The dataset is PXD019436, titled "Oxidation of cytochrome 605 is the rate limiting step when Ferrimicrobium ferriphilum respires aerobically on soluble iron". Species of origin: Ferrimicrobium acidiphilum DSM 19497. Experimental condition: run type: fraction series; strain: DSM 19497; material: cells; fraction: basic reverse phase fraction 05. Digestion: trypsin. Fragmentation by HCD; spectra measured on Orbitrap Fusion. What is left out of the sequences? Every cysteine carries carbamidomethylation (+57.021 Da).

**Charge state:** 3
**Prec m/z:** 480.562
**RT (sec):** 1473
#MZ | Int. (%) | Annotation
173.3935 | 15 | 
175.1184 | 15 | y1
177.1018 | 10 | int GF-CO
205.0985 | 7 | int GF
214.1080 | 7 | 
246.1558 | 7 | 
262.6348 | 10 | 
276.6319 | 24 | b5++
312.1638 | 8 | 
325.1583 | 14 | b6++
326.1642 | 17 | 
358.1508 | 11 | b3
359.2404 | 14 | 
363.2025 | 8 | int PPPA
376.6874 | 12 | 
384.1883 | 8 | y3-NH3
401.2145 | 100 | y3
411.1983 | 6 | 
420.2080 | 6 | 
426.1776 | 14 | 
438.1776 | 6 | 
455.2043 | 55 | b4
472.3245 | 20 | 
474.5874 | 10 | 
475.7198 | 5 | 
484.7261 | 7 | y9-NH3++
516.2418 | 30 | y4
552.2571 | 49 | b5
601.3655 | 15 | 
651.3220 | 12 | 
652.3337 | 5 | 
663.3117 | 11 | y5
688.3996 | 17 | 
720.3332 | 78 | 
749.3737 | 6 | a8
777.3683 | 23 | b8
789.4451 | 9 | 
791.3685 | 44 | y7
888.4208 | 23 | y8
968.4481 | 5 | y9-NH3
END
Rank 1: GHYPPPAGFDPER
Certainty: 99%
Modifications: none | Chemical formula: C66H90N18O19 | Bonds covered: 8 of 12 | Protein match: Phthiocerol synthesis polyketide synthase type I PpsC (ppsC, A0A0D8FW97) | Protein's organism: Ferrimicrobium acidiphilum
Looks chimeric with: HRDLETSELLAR [z=3] - 246.1558 is y2 | 359.2404 is y3 | 472.3245 is y4 | 601.3655 is y5 | 651.3220 is b5 | 688.3996 is y6 | 789.4451 is y7